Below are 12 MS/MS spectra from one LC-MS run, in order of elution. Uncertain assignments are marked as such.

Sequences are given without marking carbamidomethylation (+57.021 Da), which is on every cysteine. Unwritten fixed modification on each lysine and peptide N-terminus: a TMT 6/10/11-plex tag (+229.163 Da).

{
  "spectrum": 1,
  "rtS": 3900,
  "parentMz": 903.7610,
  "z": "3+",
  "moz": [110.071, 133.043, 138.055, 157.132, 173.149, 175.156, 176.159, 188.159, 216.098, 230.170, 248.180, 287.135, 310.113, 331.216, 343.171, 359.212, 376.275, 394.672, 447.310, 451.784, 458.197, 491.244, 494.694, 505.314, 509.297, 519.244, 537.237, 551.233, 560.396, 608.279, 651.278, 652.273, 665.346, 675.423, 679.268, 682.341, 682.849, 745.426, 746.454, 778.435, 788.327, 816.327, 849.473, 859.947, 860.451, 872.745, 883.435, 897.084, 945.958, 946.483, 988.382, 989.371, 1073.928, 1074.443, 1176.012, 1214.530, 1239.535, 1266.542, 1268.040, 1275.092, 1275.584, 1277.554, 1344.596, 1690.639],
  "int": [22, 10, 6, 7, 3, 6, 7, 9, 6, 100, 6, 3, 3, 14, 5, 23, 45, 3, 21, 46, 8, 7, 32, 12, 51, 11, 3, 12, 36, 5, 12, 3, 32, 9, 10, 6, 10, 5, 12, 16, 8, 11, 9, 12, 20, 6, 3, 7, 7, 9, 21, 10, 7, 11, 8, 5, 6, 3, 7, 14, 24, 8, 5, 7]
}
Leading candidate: no reliable match

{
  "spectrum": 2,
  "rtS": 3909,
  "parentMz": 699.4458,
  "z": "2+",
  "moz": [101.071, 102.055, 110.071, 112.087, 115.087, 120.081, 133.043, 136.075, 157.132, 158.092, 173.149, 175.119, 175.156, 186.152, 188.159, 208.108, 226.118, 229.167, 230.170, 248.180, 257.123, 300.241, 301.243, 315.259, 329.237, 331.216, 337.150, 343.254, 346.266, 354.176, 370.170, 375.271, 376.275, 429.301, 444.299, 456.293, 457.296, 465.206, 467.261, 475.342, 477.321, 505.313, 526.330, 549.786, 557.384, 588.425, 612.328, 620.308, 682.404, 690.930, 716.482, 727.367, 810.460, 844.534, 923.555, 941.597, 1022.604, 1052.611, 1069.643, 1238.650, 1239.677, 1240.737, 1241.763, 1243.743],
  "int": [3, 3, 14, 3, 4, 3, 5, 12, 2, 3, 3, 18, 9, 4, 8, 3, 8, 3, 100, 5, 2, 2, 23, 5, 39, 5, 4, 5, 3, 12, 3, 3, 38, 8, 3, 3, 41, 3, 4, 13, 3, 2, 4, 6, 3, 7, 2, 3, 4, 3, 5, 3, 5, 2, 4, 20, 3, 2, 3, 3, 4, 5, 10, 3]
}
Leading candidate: VQPQQLVK
Certainty: confident
Calculated mass: 1396.8808 Da | Mass error: -2.7 ppm
Interpreted peaks: 101.071 = immonium Q, 226.118 = internal QP, 230.170 = whole tag, 257.123 = internal QQ, 301.243 = a1, 329.237 = b1, 354.176 = internal QPQ, 376.275 = y1, 429.301 = a2, 457.296 = b2, 467.261 = internal PQQL, 475.342 = y2, 588.425 = y3, 682.404 = b4, 690.930 = precursor-NH3^2, 716.482 = y4, 810.460 = b5, 844.534 = y5, 923.555 = b6, 941.597 = y6, 1022.604 = b7, 1052.611 = y7-NH3, 1069.643 = y7

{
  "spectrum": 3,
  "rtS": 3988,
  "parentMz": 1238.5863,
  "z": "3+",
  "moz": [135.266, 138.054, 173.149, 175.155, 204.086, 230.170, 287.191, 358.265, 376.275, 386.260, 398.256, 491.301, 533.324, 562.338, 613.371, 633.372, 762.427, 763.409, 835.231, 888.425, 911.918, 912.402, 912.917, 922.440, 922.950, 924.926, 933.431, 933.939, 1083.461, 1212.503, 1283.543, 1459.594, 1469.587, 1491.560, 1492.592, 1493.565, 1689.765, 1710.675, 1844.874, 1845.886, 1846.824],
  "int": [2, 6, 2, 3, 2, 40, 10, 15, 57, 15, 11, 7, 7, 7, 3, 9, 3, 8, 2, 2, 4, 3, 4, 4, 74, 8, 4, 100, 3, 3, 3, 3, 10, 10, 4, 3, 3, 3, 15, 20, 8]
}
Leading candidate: unassigned

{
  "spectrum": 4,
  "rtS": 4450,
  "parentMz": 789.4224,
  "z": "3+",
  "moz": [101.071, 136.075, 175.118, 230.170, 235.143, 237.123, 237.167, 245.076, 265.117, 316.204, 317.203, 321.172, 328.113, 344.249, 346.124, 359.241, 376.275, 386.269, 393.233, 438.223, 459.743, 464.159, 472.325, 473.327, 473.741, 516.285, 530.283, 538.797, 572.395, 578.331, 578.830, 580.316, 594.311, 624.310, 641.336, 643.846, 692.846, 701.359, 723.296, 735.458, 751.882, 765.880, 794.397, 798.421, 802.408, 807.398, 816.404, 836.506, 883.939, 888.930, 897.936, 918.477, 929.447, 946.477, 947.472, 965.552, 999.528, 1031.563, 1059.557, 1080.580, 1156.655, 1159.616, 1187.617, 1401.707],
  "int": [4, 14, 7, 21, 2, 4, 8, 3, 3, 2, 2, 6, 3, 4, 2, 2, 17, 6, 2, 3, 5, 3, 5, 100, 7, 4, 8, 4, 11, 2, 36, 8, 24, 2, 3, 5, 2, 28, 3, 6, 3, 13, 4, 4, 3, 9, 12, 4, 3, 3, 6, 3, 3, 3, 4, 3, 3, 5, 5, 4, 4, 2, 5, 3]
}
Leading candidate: no peptide assigned

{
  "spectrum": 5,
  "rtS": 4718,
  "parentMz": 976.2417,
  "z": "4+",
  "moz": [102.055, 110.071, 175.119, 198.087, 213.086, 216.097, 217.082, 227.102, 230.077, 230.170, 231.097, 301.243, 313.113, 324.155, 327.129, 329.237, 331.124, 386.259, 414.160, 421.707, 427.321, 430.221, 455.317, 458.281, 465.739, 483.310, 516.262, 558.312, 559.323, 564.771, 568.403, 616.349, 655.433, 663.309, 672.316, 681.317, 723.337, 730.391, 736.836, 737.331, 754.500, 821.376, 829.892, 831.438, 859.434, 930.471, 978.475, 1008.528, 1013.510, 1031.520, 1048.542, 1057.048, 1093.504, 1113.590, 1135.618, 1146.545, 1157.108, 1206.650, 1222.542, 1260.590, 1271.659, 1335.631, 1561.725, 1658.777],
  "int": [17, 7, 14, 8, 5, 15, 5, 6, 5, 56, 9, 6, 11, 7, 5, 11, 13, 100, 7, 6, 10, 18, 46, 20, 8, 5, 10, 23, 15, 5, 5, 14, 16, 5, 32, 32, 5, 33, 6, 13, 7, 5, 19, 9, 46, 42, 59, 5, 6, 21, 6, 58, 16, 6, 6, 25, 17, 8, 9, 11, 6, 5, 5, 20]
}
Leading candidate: unknown

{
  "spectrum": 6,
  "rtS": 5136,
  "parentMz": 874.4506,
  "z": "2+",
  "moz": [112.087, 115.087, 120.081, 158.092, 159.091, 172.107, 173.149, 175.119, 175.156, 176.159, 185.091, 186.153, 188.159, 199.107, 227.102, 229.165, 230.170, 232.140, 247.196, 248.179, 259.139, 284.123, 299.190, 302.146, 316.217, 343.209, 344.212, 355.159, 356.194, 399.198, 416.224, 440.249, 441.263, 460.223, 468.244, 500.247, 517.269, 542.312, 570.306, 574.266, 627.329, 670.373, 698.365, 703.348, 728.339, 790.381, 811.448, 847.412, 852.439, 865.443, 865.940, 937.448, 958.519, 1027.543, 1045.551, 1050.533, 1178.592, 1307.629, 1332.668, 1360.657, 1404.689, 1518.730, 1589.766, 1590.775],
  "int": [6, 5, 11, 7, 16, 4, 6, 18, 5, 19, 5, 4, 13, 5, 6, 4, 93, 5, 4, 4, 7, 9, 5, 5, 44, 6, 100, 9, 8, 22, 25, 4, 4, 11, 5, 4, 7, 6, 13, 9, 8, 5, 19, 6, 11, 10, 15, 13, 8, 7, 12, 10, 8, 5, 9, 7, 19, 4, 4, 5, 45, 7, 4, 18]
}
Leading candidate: NPEGALFSWTPSGR
Certainty: confident
Calculated mass: 1746.8892 Da | Mass error: -1.5 ppm
Interpreted peaks: 112.087 = immonium R-NH3, 120.081 = immonium F, 158.092 = y1-NH3, 159.091 = immonium W, 175.119 = y1, 185.091 = internal PS, 199.107 = internal TP, 227.102 = internal PE, 230.170 = whole tag, 232.140 = y2, 284.123 = internal PEG, 302.146 = y3-NH3, 316.217 = a1, 344.212 = b1, 355.159 = internal PEGA, 399.198 = y4-NH3, 416.224 = y4, 441.263 = b2, 460.223 = y8-H2O^2, 468.244 = internal PEGAL, 500.247 = y5-NH3, 517.269 = y5, 542.312 = a3, 570.306 = b3, 627.329 = b4, 670.373 = a5, 698.365 = b5, 703.348 = y6, 790.381 = y7, 811.448 = b6, 865.443 = precursor-H2O^2, 865.940 = precursor-NH3^2, 937.448 = y8, 958.519 = b7, 1027.543 = b8-H2O, 1045.551 = b8, 1050.533 = y9, 1178.592 = y11, 1307.629 = y12, 1332.668 = b10, 1404.689 = y13

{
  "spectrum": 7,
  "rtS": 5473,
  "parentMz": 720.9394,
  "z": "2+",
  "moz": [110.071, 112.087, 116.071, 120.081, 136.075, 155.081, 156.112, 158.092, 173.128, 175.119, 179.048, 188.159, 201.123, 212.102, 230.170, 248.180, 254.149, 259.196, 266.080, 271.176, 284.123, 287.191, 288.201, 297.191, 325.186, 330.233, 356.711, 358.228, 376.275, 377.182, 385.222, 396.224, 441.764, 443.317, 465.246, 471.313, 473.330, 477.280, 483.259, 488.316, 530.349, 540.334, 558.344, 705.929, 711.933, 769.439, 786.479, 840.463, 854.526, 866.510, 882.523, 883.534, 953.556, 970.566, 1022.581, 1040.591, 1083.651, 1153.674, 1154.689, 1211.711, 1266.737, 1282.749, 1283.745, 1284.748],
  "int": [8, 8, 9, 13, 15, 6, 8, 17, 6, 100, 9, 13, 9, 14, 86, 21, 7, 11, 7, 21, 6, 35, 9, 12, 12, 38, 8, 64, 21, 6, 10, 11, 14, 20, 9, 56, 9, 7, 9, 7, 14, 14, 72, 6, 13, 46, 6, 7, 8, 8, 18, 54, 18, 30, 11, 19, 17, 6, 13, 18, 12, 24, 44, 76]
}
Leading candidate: GALSPGGLASLLR
Certainty: confident
Calculated mass: 1439.8663 Da | Mass error: -1.4 ppm
Interpreted peaks: 112.087 = immonium R-NH3, 155.081 = internal PG, 158.092 = y1-NH3, 173.128 = internal LS-CO, 175.119 = y1, 201.123 = internal LS, 212.102 = internal PGG, 230.170 = whole tag, 259.196 = a1, 271.176 = y2-NH3, 287.191 = b1, 288.201 = y2, 325.186 = internal PGGL, 330.233 = a2, 358.228 = b2, 396.224 = internal PGGLA, 443.317 = a3, 471.313 = b3, 488.316 = y4, 530.349 = a4, 540.334 = b4-H2O, 558.344 = b4, 711.933 = precursor-H2O^2, 769.439 = b7, 786.479 = y8, 854.526 = a8, 866.510 = y9-NH3, 882.523 = b8, 883.534 = y9, 953.556 = b9, 970.566 = y10, 1022.581 = b10-H2O, 1040.591 = b10, 1083.651 = y11, 1153.674 = b11, 1154.689 = y12

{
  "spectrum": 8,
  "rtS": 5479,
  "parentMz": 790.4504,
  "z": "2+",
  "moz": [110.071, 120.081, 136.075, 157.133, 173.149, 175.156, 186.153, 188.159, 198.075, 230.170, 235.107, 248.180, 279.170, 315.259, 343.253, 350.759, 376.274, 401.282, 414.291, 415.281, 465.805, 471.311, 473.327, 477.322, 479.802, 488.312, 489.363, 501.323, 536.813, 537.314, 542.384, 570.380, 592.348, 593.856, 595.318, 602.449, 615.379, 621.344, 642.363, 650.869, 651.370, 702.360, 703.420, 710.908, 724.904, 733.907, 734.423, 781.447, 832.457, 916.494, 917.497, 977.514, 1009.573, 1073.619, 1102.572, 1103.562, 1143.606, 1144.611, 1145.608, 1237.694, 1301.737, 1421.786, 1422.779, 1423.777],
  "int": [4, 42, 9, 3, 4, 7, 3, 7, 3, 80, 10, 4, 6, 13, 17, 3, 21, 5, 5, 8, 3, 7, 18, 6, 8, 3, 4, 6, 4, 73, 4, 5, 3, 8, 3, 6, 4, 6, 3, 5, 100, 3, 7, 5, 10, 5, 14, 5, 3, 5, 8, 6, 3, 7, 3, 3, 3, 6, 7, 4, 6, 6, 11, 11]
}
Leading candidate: LKEEDLDFL
Certainty: leaning
Interpreted peaks: 120.081 = immonium F, 230.170 = whole tag, 279.170 = y2, 315.259 = a1, 343.253 = b1, 479.802 = b4^2, 537.314 = b5^2, 593.856 = b6^2, 642.363 = b7-H2O^2, 651.370 = b7^2, 724.904 = b8^2, 781.447 = precursor-H2O^2, 1073.619 = b5, 1301.737 = b7

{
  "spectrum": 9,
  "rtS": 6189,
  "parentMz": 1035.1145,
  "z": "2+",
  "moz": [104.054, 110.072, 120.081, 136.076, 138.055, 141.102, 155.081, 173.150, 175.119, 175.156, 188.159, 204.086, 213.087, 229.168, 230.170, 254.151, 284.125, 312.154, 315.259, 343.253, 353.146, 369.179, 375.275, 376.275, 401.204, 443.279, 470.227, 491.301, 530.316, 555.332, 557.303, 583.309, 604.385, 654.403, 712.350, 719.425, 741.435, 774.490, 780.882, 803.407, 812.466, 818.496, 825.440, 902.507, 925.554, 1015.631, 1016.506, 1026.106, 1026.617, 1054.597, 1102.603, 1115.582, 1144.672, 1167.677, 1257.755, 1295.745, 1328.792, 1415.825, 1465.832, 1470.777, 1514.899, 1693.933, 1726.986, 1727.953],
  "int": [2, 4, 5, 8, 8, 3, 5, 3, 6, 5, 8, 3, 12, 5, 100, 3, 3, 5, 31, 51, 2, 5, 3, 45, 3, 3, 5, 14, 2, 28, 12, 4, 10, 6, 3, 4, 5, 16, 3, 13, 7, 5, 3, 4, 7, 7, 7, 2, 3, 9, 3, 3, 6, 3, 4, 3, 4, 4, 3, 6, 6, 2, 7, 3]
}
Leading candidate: LPDVSALELQGLIDK
Certainty: confident
Calculated mass: 2068.2186 Da | Mass error: -2.0 ppm
Interpreted peaks: 213.087 = internal PD, 230.170 = whole tag, 312.154 = internal PDV, 315.259 = a1, 343.253 = b1, 376.275 = y1, 401.204 = internal SALE, 470.227 = internal PDVSA, 491.301 = y2, 555.332 = b3, 583.309 = internal PDVSAL, 604.385 = y3, 654.403 = b4, 741.435 = b5, 774.490 = y5, 812.466 = b6, 925.554 = b7, 1015.631 = y7, 1026.106 = precursor-H2O^2, 1054.597 = b8, 1144.672 = y8, 1167.677 = b9, 1257.755 = y9, 1295.745 = b10, 1328.792 = y10, 1415.825 = y11, 1465.832 = b12, 1514.899 = y12, 1693.933 = b14, 1726.986 = y14

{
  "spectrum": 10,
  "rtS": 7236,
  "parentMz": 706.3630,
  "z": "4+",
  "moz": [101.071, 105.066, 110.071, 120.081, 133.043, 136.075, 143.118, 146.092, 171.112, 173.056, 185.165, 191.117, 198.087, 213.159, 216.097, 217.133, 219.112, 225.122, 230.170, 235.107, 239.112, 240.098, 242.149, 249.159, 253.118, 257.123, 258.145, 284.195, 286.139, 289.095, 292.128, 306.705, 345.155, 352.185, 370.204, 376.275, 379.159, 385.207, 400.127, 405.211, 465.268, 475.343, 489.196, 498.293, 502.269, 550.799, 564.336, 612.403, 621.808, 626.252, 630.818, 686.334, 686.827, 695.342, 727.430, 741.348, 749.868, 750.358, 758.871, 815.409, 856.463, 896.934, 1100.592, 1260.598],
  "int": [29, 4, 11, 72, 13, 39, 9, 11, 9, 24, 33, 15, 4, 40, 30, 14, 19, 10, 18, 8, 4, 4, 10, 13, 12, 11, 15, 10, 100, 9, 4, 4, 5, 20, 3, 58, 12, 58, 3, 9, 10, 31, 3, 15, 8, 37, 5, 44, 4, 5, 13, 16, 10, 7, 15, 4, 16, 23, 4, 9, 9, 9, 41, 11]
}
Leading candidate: unknown

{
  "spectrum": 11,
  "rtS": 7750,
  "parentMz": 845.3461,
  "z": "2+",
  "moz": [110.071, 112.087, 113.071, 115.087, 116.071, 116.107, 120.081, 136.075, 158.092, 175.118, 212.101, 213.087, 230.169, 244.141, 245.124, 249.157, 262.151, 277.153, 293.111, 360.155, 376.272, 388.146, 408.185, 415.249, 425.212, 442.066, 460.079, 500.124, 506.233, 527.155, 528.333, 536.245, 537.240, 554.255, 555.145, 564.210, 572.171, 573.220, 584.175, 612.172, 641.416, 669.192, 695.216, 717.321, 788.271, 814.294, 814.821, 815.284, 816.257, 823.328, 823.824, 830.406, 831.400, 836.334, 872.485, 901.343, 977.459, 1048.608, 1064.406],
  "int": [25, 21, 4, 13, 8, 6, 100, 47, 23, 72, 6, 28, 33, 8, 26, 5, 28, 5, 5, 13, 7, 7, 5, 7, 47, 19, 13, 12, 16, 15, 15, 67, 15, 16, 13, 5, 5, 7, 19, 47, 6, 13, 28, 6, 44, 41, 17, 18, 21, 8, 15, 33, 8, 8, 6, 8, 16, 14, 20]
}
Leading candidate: unknown

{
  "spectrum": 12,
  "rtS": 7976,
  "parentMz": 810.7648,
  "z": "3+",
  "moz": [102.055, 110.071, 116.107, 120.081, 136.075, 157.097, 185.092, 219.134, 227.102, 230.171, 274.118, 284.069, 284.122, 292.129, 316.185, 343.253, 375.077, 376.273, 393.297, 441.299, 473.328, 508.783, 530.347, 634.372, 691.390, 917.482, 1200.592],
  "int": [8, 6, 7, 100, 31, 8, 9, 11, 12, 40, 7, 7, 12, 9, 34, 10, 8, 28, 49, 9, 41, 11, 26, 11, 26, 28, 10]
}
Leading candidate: IYQGPEVDSVFSGFLVFPSI
Certainty: fairly confident
Calculated mass: 2429.2722 Da | Mass error: +0.2 ppm
Interpreted peaks: 102.055 = immonium E, 120.081 = immonium F, 136.075 = immonium Y, 157.097 = internal PS-CO, 185.092 = internal PS, 219.134 = y2, 227.102 = internal PE, 230.171 = whole tag, 284.122 = internal GPE, 292.129 = internal YQ, 316.185 = y3, 343.253 = b1, 634.372 = b3, 691.390 = b4, 917.482 = b6, 1200.592 = b9-H2O

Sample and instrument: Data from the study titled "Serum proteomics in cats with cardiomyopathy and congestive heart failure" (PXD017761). The biological source of the sample is Felis catus. The sample: material: serum. Proteins were proteolysed with trypsin. The instrument used was Q Exactive.